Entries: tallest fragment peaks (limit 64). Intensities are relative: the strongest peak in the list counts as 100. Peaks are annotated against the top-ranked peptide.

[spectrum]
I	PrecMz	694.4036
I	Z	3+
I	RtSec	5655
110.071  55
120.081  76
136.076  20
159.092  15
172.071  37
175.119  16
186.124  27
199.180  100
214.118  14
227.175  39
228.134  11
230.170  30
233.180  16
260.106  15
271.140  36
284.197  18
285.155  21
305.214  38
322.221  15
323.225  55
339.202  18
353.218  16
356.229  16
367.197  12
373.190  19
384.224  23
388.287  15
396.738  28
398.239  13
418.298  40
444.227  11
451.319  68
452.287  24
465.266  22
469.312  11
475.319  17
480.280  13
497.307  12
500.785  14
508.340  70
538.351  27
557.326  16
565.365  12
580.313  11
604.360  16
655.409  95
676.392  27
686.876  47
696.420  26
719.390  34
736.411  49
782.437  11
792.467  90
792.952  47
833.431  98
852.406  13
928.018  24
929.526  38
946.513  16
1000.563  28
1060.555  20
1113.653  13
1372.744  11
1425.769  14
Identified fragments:
110.071	H immonium
120.081	F immonium
172.071	int GN
186.124	int NV-CO
199.180	a2
214.118	int NV
227.175	b2
260.106	int VC[+57.0215]
271.140	int GNV
284.197	b3
285.155	int LGN
305.214	whole tag
373.190	int LVC[+57.0215]
384.224	int LGNV
396.738	y4(2+)
398.239	b4
444.227	int C[+57.0215]VLA
451.319	y1
465.266	y5(2+)
469.312	a5
480.280	b5-NH3
497.307	b5
500.785	y6(2+)
508.340	y2
557.326	y7(2+)
655.409	y3
686.876	y9(2+)
736.411	y10(2+)
792.467	y4
792.952	y11(2+)
928.018	y14(2+)
929.526	y5
1000.563	y6
1113.653	y7
1372.744	y9
Proposed peptides: {"LLGNVLVC[+57.0215]VLAHHFGK[+304.2071]": "near certain, 99%"}
Modified residues: carbamidomethylation on C8 and a TMTpro tag on K16; Molecular formula: C90[13C]7H158N24[15N]2O22S; Share of listed intensity explained: 65%; Taxon: Homo sapiens; Residues the ladder does not order: C8-V9

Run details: Organism: Homo sapiens. The digestion used trypsin. MS instrument: Orbitrap Exploris 480 | fragmentation: HCD.